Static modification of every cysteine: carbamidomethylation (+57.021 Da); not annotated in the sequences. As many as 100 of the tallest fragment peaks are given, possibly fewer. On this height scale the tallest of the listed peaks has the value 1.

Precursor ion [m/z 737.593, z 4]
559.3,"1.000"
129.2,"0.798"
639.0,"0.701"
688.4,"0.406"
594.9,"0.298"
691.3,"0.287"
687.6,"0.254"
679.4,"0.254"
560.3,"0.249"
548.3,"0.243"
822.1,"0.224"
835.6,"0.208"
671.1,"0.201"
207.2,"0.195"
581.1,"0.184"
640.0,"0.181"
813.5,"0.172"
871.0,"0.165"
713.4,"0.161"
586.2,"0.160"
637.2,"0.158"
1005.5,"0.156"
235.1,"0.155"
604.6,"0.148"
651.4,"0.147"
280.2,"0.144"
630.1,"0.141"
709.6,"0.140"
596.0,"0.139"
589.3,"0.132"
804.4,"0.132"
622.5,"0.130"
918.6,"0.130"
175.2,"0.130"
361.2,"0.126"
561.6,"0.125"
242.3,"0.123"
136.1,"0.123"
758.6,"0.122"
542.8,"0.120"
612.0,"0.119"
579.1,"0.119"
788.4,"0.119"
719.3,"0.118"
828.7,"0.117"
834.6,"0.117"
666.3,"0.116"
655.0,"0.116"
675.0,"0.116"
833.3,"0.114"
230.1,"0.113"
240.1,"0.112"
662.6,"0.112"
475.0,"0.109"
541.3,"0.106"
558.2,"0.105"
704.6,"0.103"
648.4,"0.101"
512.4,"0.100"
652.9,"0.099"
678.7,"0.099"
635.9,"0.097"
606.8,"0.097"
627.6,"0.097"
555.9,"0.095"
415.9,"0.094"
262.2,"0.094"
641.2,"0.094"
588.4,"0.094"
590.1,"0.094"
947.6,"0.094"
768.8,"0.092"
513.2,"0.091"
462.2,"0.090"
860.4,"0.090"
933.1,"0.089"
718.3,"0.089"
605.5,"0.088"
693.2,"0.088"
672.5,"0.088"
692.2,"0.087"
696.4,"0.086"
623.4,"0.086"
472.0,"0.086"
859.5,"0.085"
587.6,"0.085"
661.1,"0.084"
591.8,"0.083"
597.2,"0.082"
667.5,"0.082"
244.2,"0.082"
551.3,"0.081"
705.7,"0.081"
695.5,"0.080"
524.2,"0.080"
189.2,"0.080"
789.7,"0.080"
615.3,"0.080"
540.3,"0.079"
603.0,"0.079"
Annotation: 175.2 -> y1 +R | 262.2 -> y2 +S | 462.2 -> y4 +LS | 559.3 -> y5 +P | 687.6 -> y6 +K | 788.4 -> y7 +T | 859.5 -> y8 +A | 524.2 -> y10²⁺ +TS | 675.0 -> y13²⁺ +GDE | 758.6 -> y14²⁺ +S(+79.97) | 871.0 -> y16²⁺ +PQ | 235.1 -> b2 +AY | 540.3 -> b9²⁺ | 604.6 -> b10²⁺ +K | 688.4 -> b19-H3PO4³⁺ | 207.2 -> a2 | 713.4 -> parent-H3PO4⁴⁺ | 136.1 -> immonium Y | 560.3 -> y5 13C
Suggested sequence: AYIKEDDDEKPQS(+79.97)GDETSATKPLSSR, 85% or AYIKEDDDEKPQSGDETS(+79.97)ATKPLSSR, 10% or AYIKEDDDEKPQSGDET(+79.97)SATKPLSSR, 5%
The site of the modification is ambiguous.
Molecular formula: C119H192N33O52P; Explained intensity: 25%; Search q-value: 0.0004; Species: Saccharomyces cerevisiae; Observed mass: 2946.343 Da; Order not fixed by the main ion series: A1-Y2, I3-E9, P11-Q12, G14-E16, T17-S18, L23-S24

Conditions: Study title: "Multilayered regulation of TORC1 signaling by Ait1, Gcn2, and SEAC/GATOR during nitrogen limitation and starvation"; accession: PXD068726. Sample source (organism): Saccharomyces cerevisiae. Proteins were cut into peptides with trypsin. The instrument was Orbitrap Fusion Lumos. Fragment tolerance: 0.5 m/z.